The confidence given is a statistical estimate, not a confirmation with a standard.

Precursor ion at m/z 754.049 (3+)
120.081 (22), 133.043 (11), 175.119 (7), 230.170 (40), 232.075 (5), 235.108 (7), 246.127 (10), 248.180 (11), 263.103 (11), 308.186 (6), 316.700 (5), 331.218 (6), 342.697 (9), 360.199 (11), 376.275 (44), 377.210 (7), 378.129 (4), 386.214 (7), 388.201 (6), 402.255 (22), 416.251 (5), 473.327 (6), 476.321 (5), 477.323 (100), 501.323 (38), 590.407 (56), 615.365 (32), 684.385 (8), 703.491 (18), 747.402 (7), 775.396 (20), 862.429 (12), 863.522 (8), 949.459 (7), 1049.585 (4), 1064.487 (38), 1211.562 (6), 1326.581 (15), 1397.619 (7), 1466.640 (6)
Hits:
1. [TMT6plex]-TAVNC[Carbamidomethyl]SSDFDAC[Carbamidomethyl]LITK[TMT6plex] | 0.99
Mods: a TMT 6/10/11-plex tag on the N-terminus, carbamidomethylation on C5, carbamidomethylation on C12 and a TMT 6/10/11-plex tag on K16; Chemical formula: C90[13C]8H160N22[15N]2O32S2; Theoretical neutral mass: 2259.1281 Da; Matched intensity: 84%; Bonds covered: 15 of 15; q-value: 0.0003; Protein: CD59 glycoprotein (CD59, P13987); Residues: 40-55; Measured neutral mass: 2259.125 Da; Order not fixed by the main ion series: none
Fragment ions: 120.081 Imm-F, 133.043 Imm-C(cam), 230.170 intact tag, 232.075 internal AC[Carbamidomethyl], 235.108 internal DF-CO, 263.103 internal DF, 331.218 b1, 376.275 y1, 378.129 internal DFD, 402.255 b2, 473.327 a3, 477.323 y2, 501.323 b3, 590.407 y3, 615.365 b4, 703.491 y4, 747.402 a5, 775.396 b5, 862.429 b6, 863.522 y5, 949.459 b7, 1049.585 y7, 1064.487 b8, 1211.562 b9, 1326.581 b10, 1397.619 b11

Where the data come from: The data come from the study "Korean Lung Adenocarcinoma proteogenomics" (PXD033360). The specimen is from Homo sapiens. The digest was prepared with trypsin. Acquisition: HCD on Q Exactive.